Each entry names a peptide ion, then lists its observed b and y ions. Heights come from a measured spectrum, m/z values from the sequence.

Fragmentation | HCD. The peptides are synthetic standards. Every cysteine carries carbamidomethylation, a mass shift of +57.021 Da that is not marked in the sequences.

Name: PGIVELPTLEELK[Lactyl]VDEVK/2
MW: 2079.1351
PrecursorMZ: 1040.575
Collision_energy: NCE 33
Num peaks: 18
147.113 248 y1
155.081 374 b2
246.181 68 y2
268.166 493 b3
367.234 221 b4
490.251 81 y4
496.277 547 b5
589.319 114 y5
609.361 220 b6
789.435 155 y6
902.519 81 y7
1031.562 81 y8
1160.604 67 y9
1374.736 174 y11
1471.789 999 y12
1584.873 170 y13
1713.916 125 y14
1812.984 55 y15

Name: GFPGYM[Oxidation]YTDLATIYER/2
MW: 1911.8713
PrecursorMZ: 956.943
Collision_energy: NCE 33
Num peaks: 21
175.119 310 y1
205.097 29 b2
302.150 39 b3
304.162 83 y2
359.171 31 b4
467.225 339 y3
522.235 21 b5
580.309 135 y4
669.270 18 b6
681.357 261 y5
752.394 444 y6
777.861 14 y12^2+
854.898 824 y14^2+
865.478 542 y7
980.505 516 y8
1081.552 790 y9
1244.616 999 y10
1391.651 223 y11
1554.714 48 y12
1611.736 135 y13
1708.789 26 y14

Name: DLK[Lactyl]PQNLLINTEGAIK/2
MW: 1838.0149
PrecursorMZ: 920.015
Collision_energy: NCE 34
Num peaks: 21
147.113 182 y1
229.118 196 b2
260.197 152 y2
331.234 51 y3
388.255 171 y4
429.234 759 b3
517.298 90 y5
618.346 146 y6
654.346 21 b5
705.901 167 y13^2+
732.389 539 y7
805.959 33 y14^2+
845.473 473 y8
881.473 27 b7
958.557 466 y9
994.557 19 b8
1071.641 203 y10
1107.641 25 b9
1185.684 343 y11
1313.742 48 y12
1410.795 999 y13

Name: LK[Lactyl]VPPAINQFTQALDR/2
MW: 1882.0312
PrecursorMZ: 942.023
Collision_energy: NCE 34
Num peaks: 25
175.119 92 y1
290.146 14 y2
314.207 437 b2
403.230 14 y3
413.276 100 b3
474.267 24 y4
510.329 4 b4
546.775 3 y9^2+
602.326 19 y5
603.317 7 y10^2+
678.419 3 b6
687.362 124 y12^2+
703.373 47 y6
735.889 999 y13^2+
785.423 8 y14^2+
791.503 4 b7
850.442 66 y7
885.481 2 y15^2+
978.500 46 y8
1092.543 150 y9
1205.627 75 y10
1276.664 64 y11
1373.717 191 y12
1470.770 632 y13
1569.838 90 y14

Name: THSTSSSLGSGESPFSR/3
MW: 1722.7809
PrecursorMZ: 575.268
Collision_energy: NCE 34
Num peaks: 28
175.119 174 y1
239.114 492 b2
253.640 285 y4^2+
262.151 110 y2
297.156 72 y5^2+
326.146 134 b3
344.648 21 b7^2+
401.190 17 b8^2+
409.219 156 y3
427.194 56 b4
429.701 27 b9^2+
473.217 12 b10^2+
506.272 950 y4
514.226 108 b5
518.757 40 y10^2+
593.304 999 y5
601.258 104 b6
688.290 415 b7
722.347 335 y6
779.368 701 y7
801.374 83 b8
858.395 135 b9
866.400 389 y8
923.422 791 y9
945.427 23 b10
1002.449 31 b11
1036.506 50 y10
1131.491 14 b12

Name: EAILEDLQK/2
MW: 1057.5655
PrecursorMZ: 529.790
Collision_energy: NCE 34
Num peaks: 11
147.113 194 y1
201.087 442 b2
275.171 216 y2
314.171 104 b3
373.208 93 y6^2+
388.255 202 y3
503.282 343 y4
632.325 745 y5
745.409 999 y6
858.493 265 y7
929.530 30 y8

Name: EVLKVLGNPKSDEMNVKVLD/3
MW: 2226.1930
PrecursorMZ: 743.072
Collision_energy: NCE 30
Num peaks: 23
134.045 333 y1
229.118 999 b2
247.129 611 y2
342.202 222 b3
346.197 89 y3
470.297 178 b4
474.292 455 y4
569.366 355 b5
640.864 122 b12^2+
682.450 344 b6
687.850 233 y12^2+
770.906 255 b14^2+
773.383 289 y14^2+
827.927 755 b15^2+
829.925 344 y15^2+
853.514 244 b8
877.461 922 b16^2+
879.459 289 y16^2+
941.509 411 b17^2+
943.506 322 y17^2+
991.043 178 b18^2+
1000.048 200 y18^2+
1149.546 255 y10

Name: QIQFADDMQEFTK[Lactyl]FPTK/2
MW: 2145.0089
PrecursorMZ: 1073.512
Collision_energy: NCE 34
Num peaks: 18
147.113 271 y1
242.150 321 b2
248.160 197 y2
345.213 999 y3
370.208 294 b3
492.282 516 y4
517.277 62 b4
588.314 88 b5
692.398 159 y5
793.445 205 y6
940.514 181 y7
1069.556 128 y8
1197.615 85 y9
1328.656 96 y10
1443.682 112 y11
1558.709 72 y12
1629.746 72 y13
1776.815 123 y14

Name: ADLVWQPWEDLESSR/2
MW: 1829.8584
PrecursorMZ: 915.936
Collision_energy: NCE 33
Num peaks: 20
175.119 31 y1
187.071 25 b2
262.151 11 y2
300.155 337 b3
349.183 60 y3
399.224 104 b4
478.226 27 y4
511.233 4 y8^2+
559.759 37 y9^2+
585.303 61 b5
591.310 120 y5
706.337 59 y6
713.362 29 b6
835.379 47 y7
1021.458 52 y8
1118.511 999 y9
1246.570 123 y10
1353.647 20 b11
1432.649 266 y11
1531.718 18 y12

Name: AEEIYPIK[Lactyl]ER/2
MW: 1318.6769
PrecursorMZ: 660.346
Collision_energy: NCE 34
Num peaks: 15
175.119 132 y1
201.087 430 b2
304.162 26 y2
330.130 427 b3
357.711 105 y5^2+
439.243 34 y6^2+
443.214 52 b4
504.278 47 y3
606.277 8 b5
617.362 46 y4
714.414 999 y5
877.478 596 y6
990.562 162 y7
1016.530 6 b8
1119.604 101 y8

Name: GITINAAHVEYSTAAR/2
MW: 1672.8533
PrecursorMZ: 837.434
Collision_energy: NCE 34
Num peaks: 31
171.113 237 b2
175.119 216 y1
246.156 25 y2
272.160 491 b3
317.193 38 y3
385.245 30 b4
418.241 57 y4
499.287 19 b5
505.273 122 y5
517.257 247 y9^2+
552.775 56 y10^2+
570.325 56 b6
588.294 91 y11^2+
641.362 34 b7
645.315 207 y12^2+
668.336 315 y6
701.857 134 y13^2+
752.381 182 y14^2+
778.421 108 b8
797.379 649 y7
808.923 18 y15^2+
877.489 65 b9
896.447 713 y8
1006.532 53 b10
1033.506 999 y9
1104.543 812 y10
1169.595 20 b11
1175.580 520 y11
1289.623 913 y12
1402.707 157 y13
1503.755 92 y14